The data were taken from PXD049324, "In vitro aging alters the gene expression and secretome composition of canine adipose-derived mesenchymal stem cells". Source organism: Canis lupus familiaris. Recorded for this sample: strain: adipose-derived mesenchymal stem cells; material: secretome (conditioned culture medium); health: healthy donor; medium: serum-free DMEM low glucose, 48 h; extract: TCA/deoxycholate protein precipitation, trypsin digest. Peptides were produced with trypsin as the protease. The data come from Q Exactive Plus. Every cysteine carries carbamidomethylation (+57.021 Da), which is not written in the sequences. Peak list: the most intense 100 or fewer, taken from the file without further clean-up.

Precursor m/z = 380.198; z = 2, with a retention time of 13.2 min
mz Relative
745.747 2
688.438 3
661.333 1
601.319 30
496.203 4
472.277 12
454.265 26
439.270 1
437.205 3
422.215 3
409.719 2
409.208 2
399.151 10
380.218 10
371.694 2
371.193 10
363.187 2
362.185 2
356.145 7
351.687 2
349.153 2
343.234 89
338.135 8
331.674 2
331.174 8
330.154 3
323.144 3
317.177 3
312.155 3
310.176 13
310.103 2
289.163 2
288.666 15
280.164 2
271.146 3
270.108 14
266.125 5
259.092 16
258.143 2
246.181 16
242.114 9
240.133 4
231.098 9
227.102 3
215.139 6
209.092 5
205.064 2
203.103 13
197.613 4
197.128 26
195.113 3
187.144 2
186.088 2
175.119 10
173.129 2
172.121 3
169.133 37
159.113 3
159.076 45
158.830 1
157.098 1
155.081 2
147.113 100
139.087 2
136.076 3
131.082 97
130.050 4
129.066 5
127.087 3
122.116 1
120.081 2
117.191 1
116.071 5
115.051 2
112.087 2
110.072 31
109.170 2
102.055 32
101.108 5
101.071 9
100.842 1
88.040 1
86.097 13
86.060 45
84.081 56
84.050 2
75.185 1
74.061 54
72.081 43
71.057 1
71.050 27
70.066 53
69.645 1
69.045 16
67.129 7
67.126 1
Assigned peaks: 147.11 = y1 +K, 246.18 = y2 +V, 343.23 = y3 +P, 472.28 = y4 +E, 601.32 = y5 +E, 351.69 = y6++ +T, 159.08 = b2 +GT, 454.27 = y4-H2O, 270.11 = b3-H2O, 399.15 = b4-H2O, 496.20 = b5-H2O, 131.08 = a2, 371.19 = precursor-H2O++, 169.13 = internal PV-CO, 197.13 = internal PV, 203.10 = internal TE-CO, 209.09 = internal EP-H2O, 227.10 = internal EP, 231.10 = internal TE, 259.09 = internal EE, 338.14 = internal EEP-H2O, 356.15 = internal EEP, 70.07 = imm(P), 72.08 = imm(V), 74.06 = imm(T), 84.08 = imm(K-NH3), 101.11 = imm(K), 102.06 = imm(E), 371.69 = precursor-H2O++ isotope
Proposed peptide: GTEEPVK (confident)
Mods: none
Calculated monoisotopic mass: 758.3810 Da
Matched intensity: 71%
Bond coverage: 6 of 6
Protein's organism: Canis lupus
Neutral mass: 758.381 Da